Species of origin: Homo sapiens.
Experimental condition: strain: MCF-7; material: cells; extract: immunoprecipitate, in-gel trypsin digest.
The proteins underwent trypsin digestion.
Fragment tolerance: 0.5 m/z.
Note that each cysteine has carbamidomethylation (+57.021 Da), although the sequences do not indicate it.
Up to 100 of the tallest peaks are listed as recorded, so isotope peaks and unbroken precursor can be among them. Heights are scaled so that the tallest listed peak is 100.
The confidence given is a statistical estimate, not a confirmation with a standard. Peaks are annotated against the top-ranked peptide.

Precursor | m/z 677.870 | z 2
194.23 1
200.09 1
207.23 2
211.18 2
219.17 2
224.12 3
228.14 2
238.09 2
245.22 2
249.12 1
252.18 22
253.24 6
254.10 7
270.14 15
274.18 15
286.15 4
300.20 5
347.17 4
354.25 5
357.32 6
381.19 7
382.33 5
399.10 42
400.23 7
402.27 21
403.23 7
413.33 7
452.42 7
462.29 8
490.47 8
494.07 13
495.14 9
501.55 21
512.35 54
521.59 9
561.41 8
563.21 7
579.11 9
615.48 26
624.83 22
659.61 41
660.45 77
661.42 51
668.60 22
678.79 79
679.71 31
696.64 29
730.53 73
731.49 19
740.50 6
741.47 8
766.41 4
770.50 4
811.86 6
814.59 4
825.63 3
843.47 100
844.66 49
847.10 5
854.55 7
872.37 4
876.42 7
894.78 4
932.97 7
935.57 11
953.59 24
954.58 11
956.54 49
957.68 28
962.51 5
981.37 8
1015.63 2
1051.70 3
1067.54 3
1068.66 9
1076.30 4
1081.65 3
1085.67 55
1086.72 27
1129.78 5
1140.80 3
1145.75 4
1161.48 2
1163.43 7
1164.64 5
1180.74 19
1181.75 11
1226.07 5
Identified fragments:
274.18 → y2+
402.27 → y3+
501.55 → y4+
615.48 → y5+
730.53 → y6+
843.47 → y7+
956.54 → y8+
1085.67 → y9+
270.14 → b2+
399.10 → b3+
512.35 → b4+
740.50 → b6+
854.55 → b7+
953.59 → b8+
1081.65 → b9+
1180.74 → b10+
825.63 → y7-H2O+
1068.66 → y9-NH3+
252.18 → b2-H2O+
381.19 → b3-H2O+
935.57 → b8-H2O+
400.23 → b3+ iso1
403.23 → y3+ iso1
731.49 → y6+ iso1
844.66 → y7+ iso1
954.58 → b8+ iso1
957.68 → y8+ iso1
1086.72 → y9+ iso1
1181.75 → b10+ iso1
Peptide: [+42.0106]-VQEILDNVQVR (75%)
Observed mass: 1353.725 Da